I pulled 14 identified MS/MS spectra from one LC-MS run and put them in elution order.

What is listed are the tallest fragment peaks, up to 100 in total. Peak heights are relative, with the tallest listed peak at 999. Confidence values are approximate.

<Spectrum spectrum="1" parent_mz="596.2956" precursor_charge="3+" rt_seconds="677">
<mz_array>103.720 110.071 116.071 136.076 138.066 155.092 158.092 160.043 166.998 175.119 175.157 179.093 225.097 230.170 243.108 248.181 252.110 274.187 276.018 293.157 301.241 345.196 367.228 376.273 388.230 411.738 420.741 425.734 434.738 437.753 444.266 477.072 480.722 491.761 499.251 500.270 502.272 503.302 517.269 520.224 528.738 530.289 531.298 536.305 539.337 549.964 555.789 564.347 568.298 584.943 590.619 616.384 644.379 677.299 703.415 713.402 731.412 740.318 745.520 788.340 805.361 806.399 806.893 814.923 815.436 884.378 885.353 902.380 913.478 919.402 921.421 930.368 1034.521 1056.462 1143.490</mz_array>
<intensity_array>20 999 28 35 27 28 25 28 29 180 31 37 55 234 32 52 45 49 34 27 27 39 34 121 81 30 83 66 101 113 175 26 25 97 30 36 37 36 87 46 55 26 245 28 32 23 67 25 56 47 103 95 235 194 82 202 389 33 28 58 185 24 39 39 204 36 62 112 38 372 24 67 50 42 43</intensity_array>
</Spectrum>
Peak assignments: imm. H (110.071); y1-NH3 (158.092); y1 (175.119); int SH (225.097); whole tag (230.170); int NQ (243.108); int HN (252.110); y2 (274.187); a1 (301.241); y3 (388.230); b6-H2O(2+) (425.734); b6(2+) (434.738); b2 (444.266); b7(2+) (491.761); a3 (503.302); y4 (517.269); y8-NH3(2+) (520.224); y8(2+) (528.738); b3 (531.298); b8(2+) (555.789); precursor-NH3(3+) (590.619); a4 (616.384); b4 (644.379); y5 (677.299); a5 (703.415); b5-H2O (713.402); b5 (731.412); y6-NH3 (788.340); y6 (805.361); y7-NH3 (902.380); y7 (919.402); y8 (1056.462); y9 (1143.490)
Assignment: (tmt)-VN(deam)SLSHNQC(cam)ENVR
How sure: very strong, 98%
Next best: none
Chemical formula: C69[13C]4H120N23[15N]O26S

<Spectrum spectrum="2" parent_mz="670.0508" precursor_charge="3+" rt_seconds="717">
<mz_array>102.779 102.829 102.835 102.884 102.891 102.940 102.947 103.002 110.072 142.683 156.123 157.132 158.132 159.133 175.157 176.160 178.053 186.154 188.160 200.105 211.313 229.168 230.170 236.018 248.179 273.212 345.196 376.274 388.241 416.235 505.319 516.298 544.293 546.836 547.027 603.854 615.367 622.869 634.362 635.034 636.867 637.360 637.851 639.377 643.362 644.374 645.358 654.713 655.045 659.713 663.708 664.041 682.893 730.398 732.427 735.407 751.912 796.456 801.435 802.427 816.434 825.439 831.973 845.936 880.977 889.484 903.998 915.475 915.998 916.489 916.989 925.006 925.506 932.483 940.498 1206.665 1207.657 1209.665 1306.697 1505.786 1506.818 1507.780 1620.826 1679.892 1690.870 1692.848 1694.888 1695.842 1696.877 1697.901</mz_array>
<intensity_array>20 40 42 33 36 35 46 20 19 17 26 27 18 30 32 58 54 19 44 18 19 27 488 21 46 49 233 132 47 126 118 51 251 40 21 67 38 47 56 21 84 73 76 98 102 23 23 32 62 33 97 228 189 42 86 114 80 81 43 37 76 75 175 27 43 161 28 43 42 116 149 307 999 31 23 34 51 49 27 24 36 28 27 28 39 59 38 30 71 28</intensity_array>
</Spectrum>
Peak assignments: whole tag (230.170); b1 (345.196); y1 (376.274); a2 (388.241); b2 (416.235); y2 (505.319); a3 (516.298); b3 (544.293); y5(2+) (546.836); y6(2+) (603.854); a4 (615.367); y3 (634.362); b8(2+) (636.867); y7(2+) (639.377); b4 (643.362); precursor-H2O(3+) (663.708); precursor-NH3(3+) (664.041); y8(2+) (682.893); b5 (730.398); y9(2+) (732.427); y4 (735.407); b10(2+) (751.912); y10(2+) (796.456); b6 (801.435); b11(2+) (816.434); y11(2+) (831.973); b7 (915.475)
Assignment: (tmt)-DAQVSANK(tmt)TEEK(tmt) with an M+1 precursor
How sure: very strong, 99%
Next best: none
Chemical formula: C77[13C]12H150N19[15N]3O29

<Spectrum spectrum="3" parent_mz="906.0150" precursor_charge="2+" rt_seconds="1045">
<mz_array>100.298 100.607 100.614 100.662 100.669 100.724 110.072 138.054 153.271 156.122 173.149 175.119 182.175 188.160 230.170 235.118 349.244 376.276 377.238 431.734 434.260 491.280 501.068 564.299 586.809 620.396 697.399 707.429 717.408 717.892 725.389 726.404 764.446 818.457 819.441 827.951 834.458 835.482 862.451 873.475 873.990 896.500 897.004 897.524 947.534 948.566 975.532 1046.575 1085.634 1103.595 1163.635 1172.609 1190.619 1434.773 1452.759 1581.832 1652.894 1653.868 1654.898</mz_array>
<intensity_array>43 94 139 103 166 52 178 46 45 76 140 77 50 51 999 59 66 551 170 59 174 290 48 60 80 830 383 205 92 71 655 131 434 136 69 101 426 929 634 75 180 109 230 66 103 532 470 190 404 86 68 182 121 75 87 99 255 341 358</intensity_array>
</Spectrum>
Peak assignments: imm. H (110.072); whole tag (230.170); int PH (235.118); a1 (349.244); y1 (376.276); b1 (377.238); b6(2+) (431.734); b2 (434.260); b3 (491.280); b10-H2O(2+) (586.809); y3 (620.396); a5 (697.399); y4 (707.429); y12(2+) (717.408); b12(2+) (717.892); b5 (725.389); y5 (764.446); y6-NH3 (818.457); a6 (834.458); y6 (835.482); b6 (862.451); precursor-H2O(2+) (896.500); precursor-NH3(2+) (897.004); a7 (947.534); y7 (948.566); b7 (975.532); b8 (1046.575); y8 (1085.634); b9 (1103.595); b10-H2O (1172.609); b10 (1190.619); b12 (1434.773)
Assignment: (tmt)-FGGPHHIAGSPFK(tmt) with an M+1 precursor
How sure: very strong, 99%
Next best: none
Chemical formula: C80[13C]8H130N20[15N]2O19

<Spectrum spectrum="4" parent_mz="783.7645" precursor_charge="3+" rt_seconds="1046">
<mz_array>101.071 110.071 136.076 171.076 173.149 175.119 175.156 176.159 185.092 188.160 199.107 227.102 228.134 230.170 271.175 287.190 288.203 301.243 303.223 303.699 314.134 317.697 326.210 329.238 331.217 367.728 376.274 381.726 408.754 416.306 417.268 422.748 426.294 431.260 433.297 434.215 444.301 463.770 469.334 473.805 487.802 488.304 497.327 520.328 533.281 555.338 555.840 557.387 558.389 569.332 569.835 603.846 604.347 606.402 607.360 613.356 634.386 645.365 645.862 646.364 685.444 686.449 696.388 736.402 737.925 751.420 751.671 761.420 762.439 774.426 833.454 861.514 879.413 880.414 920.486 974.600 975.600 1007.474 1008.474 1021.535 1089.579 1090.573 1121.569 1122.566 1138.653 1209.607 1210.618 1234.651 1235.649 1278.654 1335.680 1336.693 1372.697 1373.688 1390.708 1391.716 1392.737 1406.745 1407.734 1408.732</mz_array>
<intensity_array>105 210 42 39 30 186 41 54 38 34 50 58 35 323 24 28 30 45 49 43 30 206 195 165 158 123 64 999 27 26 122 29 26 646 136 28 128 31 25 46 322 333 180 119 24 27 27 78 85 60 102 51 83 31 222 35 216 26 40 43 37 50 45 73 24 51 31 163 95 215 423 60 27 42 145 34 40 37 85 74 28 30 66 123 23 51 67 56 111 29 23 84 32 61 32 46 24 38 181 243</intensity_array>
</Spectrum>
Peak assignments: imm. Q (101.071); imm. H (110.071); imm. Y (136.076); int SP (185.092); int PE-CO (199.107); int PE (227.102); int QV (228.134); whole tag (230.170); a1 (301.243); int SPE (314.134); b4(2+) (317.697); b1 (329.238); y1 (376.274); b5(2+) (381.726); b6-NH3(2+) (422.748); b2 (426.294); b6(2+) (431.260); y2 (433.297); int PAHQ (434.215); a3 (469.334); b7(2+) (487.802); b7(2+) iso1 (488.304); b3 (497.327); y3 (520.328); int PAHQV (533.281); b8(2+) (569.332); b8(2+) iso1 (569.835); b9-H2O(2+) (603.846); b9-H2O(2+) iso1 (604.347); y4 (607.360); b4 (634.386); int PAHQVL (646.364); y5 (736.402); b5 (762.439); y6 (833.454); b6 (861.514); y7 (920.486); b7 (974.600); b7 iso1 (975.600); y8 (1021.535); y10 (1209.607); y10 iso1 (1210.618)
Assignment: (tmt)-VPAHQVLYSTTSPESSGK(tmt) with an M+3 precursor
How sure: very strong, 99%
Next best: none
Chemical formula: C98[13C]8H170N24[15N]2O33

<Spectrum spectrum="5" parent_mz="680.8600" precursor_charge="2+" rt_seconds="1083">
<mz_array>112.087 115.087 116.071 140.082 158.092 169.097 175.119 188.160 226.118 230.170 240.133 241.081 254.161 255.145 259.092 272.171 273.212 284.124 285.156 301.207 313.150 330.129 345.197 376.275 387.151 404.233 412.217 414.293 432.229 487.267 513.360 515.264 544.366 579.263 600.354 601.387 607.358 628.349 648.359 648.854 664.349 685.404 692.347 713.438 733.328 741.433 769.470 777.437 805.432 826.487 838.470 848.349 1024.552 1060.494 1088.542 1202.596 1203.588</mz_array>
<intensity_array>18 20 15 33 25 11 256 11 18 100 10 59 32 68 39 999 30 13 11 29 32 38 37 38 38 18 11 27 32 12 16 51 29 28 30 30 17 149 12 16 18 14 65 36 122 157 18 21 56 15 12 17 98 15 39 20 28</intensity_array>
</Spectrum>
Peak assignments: imm. R-NH3 (112.087); y1-NH3 (158.092); int PA (169.097); y1 (175.119); whole tag (230.170); y2-H2O (254.161); y2-NH3 (255.145); y2 (272.171); int PAD (284.124); b1 (345.197); a2 (404.233); b2 (432.229); b3-CH4SO (515.264); b3 (579.263); b4-CH4SO (628.349); precursor-CH4SO(2+) (648.359); a4 (664.349); b4 (692.347); b5-CH4SO (741.433); a5 (777.437); b5 (805.432); b8-CH4SO (1024.552); b8 (1088.542)
Assignment: (tmt)-DSM(ox)LIPADPR with an M+1 precursor
How sure: very strong, 99%
Next best: none
Chemical formula: C55[13C]4H99N14[15N]O19S

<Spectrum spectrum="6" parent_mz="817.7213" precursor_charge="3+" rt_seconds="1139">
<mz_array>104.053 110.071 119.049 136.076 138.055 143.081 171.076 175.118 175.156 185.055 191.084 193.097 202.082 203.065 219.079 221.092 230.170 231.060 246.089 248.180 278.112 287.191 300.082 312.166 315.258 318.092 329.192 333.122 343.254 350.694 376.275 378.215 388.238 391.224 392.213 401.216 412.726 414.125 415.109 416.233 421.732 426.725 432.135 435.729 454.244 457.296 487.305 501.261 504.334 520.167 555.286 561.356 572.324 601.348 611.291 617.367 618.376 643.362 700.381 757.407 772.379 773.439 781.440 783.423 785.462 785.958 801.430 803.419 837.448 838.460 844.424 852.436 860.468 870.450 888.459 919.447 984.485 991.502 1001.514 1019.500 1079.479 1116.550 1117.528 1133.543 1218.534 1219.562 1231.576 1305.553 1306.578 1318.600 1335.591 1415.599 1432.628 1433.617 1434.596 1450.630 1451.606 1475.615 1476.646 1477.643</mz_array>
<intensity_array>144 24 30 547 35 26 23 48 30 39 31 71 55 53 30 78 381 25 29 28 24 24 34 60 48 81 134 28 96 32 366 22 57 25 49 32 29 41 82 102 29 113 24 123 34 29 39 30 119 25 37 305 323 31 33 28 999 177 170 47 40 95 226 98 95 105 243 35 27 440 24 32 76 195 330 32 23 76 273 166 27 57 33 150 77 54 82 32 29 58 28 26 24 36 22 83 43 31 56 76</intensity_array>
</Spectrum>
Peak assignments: imm. M (104.053); imm. Y (136.076); int SN(deam)-H2O (185.055); int SM-CO (191.084); int YG-CO (193.097); int NS (202.082); int SN(deam) (203.065); int SM (219.079); int YG (221.092); whole tag (230.170); int N(deam)D (231.060); int MN (246.089); int GYG (278.112); int SN(deam)D-H2O (300.082); a1 (315.258); int SN(deam)D (318.092); int SMN (333.122); b1 (343.254); y1 (376.275); y5(2+) (391.224); int NSN(deam)D (432.135); b3 (457.296); y2-NH3 (487.305); y7(2+) (501.261); y2 (504.334); y3 (561.356); b4 (572.324); y4-NH3 (601.348); y4 (618.376); b5 (643.362); b6 (700.381); a7 (773.439); y5 (781.440); b7-H2O (783.423); b7 (801.430); y6 (838.460); a8 (860.468); b8-H2O (870.450); b8 (888.459); a9 (991.502); y7 (1001.514); b9 (1019.500); y8 (1116.550); b10 (1133.543); y9 (1231.576); y10 (1318.600); b12 (1335.591); b13 (1450.630)
Assignment: (tmt)-IGGDAGTSMNSN(deam)DYGYGGQK(tmt)
How sure: very strong, 98%
Next best: none
Chemical formula: C97[13C]8H161N25[15N]2O38S

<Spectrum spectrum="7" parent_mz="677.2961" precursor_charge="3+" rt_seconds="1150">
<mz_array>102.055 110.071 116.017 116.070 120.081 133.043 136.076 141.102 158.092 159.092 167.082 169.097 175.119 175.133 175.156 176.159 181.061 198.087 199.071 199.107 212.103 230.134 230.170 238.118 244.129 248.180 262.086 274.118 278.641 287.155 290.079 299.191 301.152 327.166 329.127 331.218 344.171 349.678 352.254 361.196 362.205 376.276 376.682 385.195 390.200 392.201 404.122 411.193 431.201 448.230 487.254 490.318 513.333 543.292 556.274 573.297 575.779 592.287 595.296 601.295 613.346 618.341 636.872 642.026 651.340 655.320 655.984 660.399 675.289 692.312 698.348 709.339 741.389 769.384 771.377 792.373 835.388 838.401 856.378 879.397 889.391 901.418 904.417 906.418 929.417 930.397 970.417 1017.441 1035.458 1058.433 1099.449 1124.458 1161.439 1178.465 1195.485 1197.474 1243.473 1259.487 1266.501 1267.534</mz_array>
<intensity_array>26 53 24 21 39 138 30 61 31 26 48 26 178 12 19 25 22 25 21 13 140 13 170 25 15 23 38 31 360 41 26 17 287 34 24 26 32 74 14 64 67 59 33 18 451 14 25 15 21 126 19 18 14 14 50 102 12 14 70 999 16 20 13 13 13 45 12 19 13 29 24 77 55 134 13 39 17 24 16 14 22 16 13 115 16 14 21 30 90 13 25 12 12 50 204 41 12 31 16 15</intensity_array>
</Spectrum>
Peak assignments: imm. E (102.055); imm. F (120.081); imm. C(cam) (133.043); int PA-CO (141.102); y1-NH3 (158.092); imm. W (159.092); int PA (169.097); y1 (175.119); int PN (212.103); whole tag (230.170); int NM(ox) (262.086); int SW (274.118); int C(cam)E (290.079); int PAC(cam) (329.127); y2-NH3 (344.171); y2 (361.196); a1 (362.205); b1 (390.200); int C(cam)EN (404.122); y3-NH3 (431.201); y3 (448.230); b2 (487.254); a3 (573.297); y4 (595.296); b3 (601.295); y5-NH3 (692.312); b4 (698.348); y5 (709.339); a5 (741.389); b5 (769.384); y6-CH4SO (792.373); y6 (856.378); a6 (901.418); y7-CH4SO (906.418); b6 (929.417); y7 (970.417); y8-CH4SO (1035.458); y8 (1099.449); y9-CH4SO (1195.485); y9 (1259.487)
Assignment: (tmt)-C(cam)PNPAC(cam)ENM(ox)NFSWR with an M+2 precursor
How sure: very strong, 99%
Next best: none
Chemical formula: C82[13C]4H127N24[15N]O26S3

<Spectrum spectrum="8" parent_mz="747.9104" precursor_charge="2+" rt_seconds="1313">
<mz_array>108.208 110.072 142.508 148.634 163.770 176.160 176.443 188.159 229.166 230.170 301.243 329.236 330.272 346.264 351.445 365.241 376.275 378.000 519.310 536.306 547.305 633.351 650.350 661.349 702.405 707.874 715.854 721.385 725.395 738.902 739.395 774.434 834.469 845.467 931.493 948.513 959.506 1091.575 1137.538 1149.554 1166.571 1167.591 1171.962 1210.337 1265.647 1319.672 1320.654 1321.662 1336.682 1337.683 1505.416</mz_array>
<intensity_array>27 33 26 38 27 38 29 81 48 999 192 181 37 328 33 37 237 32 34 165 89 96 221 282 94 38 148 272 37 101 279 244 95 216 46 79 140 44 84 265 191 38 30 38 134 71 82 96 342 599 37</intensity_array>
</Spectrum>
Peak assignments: whole tag (230.170); a1 (301.243); b1 (329.236); y1 (376.275); a2 (519.310); y2 (536.306); b2 (547.305); a3 (633.351); y3 (650.350); b3 (661.349); y4 (721.385); precursor-H2O(2+) (738.902); precursor-NH3(2+) (739.395); b4 (774.434); y5 (834.469); b5 (845.467); y6-NH3 (931.493); y6 (948.513); b6 (959.506); y7-NH3 (1149.554); y7 (1166.571)
Assignment: (tmt)-VW(diox)NLANC(cam)K(tmt)
How sure: strong, 90%
Next best: none
Chemical formula: C60[13C]8H109N15[15N]2O18S

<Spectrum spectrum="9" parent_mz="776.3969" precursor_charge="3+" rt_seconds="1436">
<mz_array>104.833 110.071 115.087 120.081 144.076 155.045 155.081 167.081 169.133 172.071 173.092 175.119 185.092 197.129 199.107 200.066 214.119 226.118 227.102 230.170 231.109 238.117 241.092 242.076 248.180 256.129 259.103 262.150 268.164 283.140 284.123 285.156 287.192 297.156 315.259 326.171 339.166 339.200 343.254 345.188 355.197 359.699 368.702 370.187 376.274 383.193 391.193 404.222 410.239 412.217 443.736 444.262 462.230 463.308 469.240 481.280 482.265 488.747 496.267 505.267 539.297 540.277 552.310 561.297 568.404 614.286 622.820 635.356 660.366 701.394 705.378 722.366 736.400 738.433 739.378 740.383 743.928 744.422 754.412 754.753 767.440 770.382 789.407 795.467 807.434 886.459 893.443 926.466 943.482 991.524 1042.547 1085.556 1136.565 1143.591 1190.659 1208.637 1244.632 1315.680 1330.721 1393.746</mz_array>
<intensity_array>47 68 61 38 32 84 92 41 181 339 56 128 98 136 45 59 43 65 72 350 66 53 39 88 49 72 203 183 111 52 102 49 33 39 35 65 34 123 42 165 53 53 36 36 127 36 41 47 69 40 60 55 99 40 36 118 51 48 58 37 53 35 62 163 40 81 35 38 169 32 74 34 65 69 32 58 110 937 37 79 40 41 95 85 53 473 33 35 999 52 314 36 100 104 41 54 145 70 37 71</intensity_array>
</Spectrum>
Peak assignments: a2 (144.076); b2-NH3 (155.045); int GP (155.081); int SP-H2O (167.081); int PV-CO (169.133); b2 (172.071); int AT (173.092); y1 (175.119); int SP (185.092); int PV (197.129); int PE-CO (199.107); int AAA (214.119); int PE (227.102); a3 (231.109); b3-H2O (241.092); b3-NH3 (242.076); b3 (259.103); y2 (262.150); int PVA (268.164); int GPE (284.123); int AAAA (285.156); int PEV (326.171); int PVAA (339.200); int SPVA (355.197); int VGPE (383.193); y3 (391.193); int PVAAA (410.239); y8(2+) (443.736); y4 (462.230); y5 (561.297); y12(2+) (622.820); y6 (660.366); b9 (739.378); y7 (789.407); y8 (886.459); b11-H2O (893.443); y9 (943.482); y10 (1042.547); y11 (1143.591); y12 (1244.632); y13 (1315.680)
Assignment: NGSPVAAAAATTATTVGPEVVAESR
How sure: very strong, 99%
Next best: none
Chemical formula: C97H163N29O37

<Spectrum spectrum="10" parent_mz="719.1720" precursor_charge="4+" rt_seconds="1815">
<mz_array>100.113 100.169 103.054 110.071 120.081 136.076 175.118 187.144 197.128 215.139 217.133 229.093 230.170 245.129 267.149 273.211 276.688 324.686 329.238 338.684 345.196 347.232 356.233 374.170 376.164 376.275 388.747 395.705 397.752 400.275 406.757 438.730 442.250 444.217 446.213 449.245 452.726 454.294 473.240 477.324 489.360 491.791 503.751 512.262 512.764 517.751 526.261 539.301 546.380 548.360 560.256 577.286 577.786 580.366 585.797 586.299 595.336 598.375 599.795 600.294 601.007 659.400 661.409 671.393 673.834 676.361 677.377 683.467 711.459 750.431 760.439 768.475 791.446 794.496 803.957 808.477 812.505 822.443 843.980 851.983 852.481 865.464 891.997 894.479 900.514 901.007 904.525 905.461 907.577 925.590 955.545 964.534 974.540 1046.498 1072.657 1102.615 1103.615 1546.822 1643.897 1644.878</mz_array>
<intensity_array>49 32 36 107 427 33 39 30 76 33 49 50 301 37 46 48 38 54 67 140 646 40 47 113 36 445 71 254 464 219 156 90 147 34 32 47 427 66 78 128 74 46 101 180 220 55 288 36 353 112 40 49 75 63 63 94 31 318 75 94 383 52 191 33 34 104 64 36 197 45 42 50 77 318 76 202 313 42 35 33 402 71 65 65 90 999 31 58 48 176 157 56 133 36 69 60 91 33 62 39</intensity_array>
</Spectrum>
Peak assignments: imm. F (120.081); int TI-CO (187.144); int TI-H2O (197.128); int TI (215.139); int FP-CO (217.133); whole tag (230.170); int FP (245.129); b1 (329.238); y1 (376.275); b2 (400.275); y2 (477.324); y3 (548.360); b4-H2O (580.366); b4 (598.375); y12(3+) (601.007); int PSK(tmt)E (671.393); a5 (683.467); b5 (711.459); y9(2+) (760.439); y5 (791.446); b6-H2O (794.496); y10(2+) (803.957); b6 (812.505); y11(2+) (852.481); y12-H2O(2+) (891.997); y12(2+) (901.007); y6 (904.525); b7-H2O (907.577); b7 (925.590); y13(2+) (974.540); b8 (1072.657)
Assignment: (tmt)-VAPTITLFPPSK(tmt)EELNEATK(tmt) with an M+1 precursor
How sure: very strong, 99%
Next best: none
Chemical formula: C123[13C]12H221N26[15N]3O38

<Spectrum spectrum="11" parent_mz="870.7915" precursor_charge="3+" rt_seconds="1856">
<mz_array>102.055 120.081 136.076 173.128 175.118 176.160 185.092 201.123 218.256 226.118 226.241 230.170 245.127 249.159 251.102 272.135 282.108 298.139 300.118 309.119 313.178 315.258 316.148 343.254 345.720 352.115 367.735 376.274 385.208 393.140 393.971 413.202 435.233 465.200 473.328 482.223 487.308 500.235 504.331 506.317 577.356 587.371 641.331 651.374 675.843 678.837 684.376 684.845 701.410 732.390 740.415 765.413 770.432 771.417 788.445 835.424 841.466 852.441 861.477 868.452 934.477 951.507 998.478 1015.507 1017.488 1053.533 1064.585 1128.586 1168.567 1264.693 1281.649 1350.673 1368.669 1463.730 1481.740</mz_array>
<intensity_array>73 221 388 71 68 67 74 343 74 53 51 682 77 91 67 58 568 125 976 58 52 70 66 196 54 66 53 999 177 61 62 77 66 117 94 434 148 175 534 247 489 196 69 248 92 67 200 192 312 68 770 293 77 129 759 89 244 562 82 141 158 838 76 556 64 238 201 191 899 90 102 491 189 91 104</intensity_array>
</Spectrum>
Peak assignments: imm. E (102.055); imm. Y (136.076); int IS-CO (173.128); int PS (185.092); int IS (201.123); whole tag (230.170); int YS (251.102); int PSD-H2O (282.108); int SDI-H2O (298.139); int PSD (300.118); a1 (315.258); int SDI (316.148); b1 (343.254); y1 (376.274); int PSDI (413.202); y2-NH3 (487.308); int PSDIS (500.235); y2 (504.331); b2 (506.317); b3 (577.356); y3-CH4SO (587.371); y3 (651.374); y4-CH4SO (701.410); b4 (740.415); y4 (765.413); y5-CH4SO (788.445); y5-NH3 (835.424); y5 (852.441); y6-CH4SO (951.507); y6-NH3 (998.478); y6 (1015.507); b7 (1053.533); y7-CH4SO (1064.585); y7 (1128.586); b8 (1168.567); b9 (1281.649); b10-H2O (1350.673); b10 (1368.669)
Assignment: (tmt)-LYAYEPSDISLLYSNM(ox)QK(tmt) with an M+1 precursor
How sure: very strong, 99%
Next best: none
Chemical formula: C113[13C]8H187N23[15N]2O36S

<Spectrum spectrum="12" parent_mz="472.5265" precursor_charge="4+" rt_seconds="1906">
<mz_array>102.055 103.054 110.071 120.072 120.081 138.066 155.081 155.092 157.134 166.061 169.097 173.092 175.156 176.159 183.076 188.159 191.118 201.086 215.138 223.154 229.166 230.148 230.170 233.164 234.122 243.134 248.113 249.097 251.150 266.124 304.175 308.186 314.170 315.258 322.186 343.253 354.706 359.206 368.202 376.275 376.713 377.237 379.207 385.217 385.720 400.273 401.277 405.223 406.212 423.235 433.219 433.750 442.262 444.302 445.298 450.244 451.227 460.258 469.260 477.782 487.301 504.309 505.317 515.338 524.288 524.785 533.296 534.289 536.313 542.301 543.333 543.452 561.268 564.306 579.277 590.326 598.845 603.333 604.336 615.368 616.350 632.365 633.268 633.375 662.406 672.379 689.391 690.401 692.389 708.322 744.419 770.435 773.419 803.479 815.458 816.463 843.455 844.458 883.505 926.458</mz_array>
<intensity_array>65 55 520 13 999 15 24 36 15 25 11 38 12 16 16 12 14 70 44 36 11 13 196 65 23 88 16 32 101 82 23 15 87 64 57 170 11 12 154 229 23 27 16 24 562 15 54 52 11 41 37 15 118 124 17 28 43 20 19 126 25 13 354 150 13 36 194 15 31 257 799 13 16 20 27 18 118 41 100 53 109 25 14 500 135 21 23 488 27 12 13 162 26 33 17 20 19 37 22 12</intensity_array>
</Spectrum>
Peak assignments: imm. E (102.055); imm. H (110.071); imm. F (120.081); int EA-CO (173.092); int EA-H2O (183.076); int EA (201.086); int IE-CO (215.138); int LH-CO (223.154); whole tag (230.170); int IE (243.134); int LH (251.150); int HQ (266.124); y3-H2O(2+) (308.186); int IEA (314.170); a1 (315.258); int ALH (322.186); b1 (343.253); y1 (376.275); y4-H2O(2+) (376.713); int LHQ (379.207); y4(2+) (385.720); y5-NH3(2+) (433.750); y5(2+) (442.262); a2 (444.302); int ALHQ (450.244); int EALH (451.227); y6(2+) (477.782); y2 (505.317); a3 (515.338); y7-H2O(2+) (533.296); y7(2+) (542.301); b3 (543.333); y8-NH3(2+) (590.326); y8(2+) (598.845); y3-H2O (615.368); y3-NH3 (616.350); y3 (633.375); a4 (662.406); y9(2+) (672.379); b4 (690.401); y4 (770.435); b5 (803.479)
Assignment: (tmt)-LEAFIEALHQEK(tmt) with an M+1 precursor
How sure: very strong, 99%
Next best: none
Chemical formula: C81[13C]8H142N18[15N]2O24

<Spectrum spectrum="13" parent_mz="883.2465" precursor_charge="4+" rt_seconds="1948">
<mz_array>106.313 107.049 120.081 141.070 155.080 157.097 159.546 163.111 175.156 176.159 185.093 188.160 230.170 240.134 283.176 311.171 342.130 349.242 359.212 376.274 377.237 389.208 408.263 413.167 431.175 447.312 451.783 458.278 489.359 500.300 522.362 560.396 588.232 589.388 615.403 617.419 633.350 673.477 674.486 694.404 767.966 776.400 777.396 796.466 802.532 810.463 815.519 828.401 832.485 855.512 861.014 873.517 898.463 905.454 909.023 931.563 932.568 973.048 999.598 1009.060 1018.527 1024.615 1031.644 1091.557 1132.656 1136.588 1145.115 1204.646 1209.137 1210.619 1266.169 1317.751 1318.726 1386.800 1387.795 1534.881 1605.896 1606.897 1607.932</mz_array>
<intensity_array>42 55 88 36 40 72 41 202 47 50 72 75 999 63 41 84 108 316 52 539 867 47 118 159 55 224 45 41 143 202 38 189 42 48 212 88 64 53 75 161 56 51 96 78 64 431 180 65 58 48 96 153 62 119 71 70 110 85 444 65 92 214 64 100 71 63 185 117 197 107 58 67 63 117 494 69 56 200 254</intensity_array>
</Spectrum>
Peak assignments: imm. F (120.081); whole tag (230.170); b1 (359.212); y1 (376.274); y5(2+) (408.263); y6(2+) (451.783); b2 (458.278); y2 (489.359); y7(2+) (500.300); y3 (617.419); b5 (777.396); b10(2+) (810.463); y5 (815.519); b6 (905.454); b13(2+) (973.048); y7 (999.598); b7 (1018.527); b17-NH3(2+) (1136.588); b17(2+) (1145.115); b18(2+) (1209.137)
Assignment: (tmt)-EVFGDQLLMK(tmt)PVEASADQLPSPTQLK(tmt) with an M+1 precursor
How sure: very strong, 99%
Next best: none
Chemical formula: C150[13C]12H265N34[15N]3O47S

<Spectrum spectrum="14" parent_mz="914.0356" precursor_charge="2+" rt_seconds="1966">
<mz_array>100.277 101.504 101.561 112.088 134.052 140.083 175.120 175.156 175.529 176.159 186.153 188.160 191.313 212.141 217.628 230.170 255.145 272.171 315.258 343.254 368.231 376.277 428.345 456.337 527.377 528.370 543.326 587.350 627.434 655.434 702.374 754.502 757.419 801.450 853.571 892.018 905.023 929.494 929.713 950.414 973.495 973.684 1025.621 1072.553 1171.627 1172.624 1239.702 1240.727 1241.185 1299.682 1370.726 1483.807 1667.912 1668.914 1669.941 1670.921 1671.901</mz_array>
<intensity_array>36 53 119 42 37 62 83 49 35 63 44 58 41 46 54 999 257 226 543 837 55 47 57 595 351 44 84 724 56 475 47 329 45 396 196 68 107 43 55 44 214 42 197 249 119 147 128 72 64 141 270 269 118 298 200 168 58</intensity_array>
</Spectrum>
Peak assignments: imm. R-NH3 (112.088); y1 (175.120); whole tag (230.170); y2-NH3 (255.145); y2 (272.171); a1 (315.258); b1 (343.254); y3-NH3 (368.231); a2 (428.345); b2 (456.337); b3 (527.377); y5 (587.350); a4 (627.434); b4 (655.434); y6 (702.374); b5 (754.502); y7 (801.450); b6 (853.571); precursor-NH3(2+) (905.023); y9 (973.495); b8 (1025.621); y10 (1072.553); y11 (1171.627); y11 iso1 (1172.624); b10 (1239.702); y12 (1299.682); y13 (1370.726); y14 (1483.807)
Assignment: (tmt)-ILAQVVGDVDTTLPR with an M+1 precursor
How sure: very strong, 99%
Next best: none
Chemical formula: C78[13C]4H141N20[15N]O25

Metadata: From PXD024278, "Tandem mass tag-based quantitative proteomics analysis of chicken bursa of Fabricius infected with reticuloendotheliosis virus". Species: Gallus gallus. Sample conditions: strain: specific-pathogen-free chicken; material: bursa of Fabricius; fraction: 5. Protease for the digest: trypsin. Mass spectrometer Q Exactive Plus, fragmentation HCD.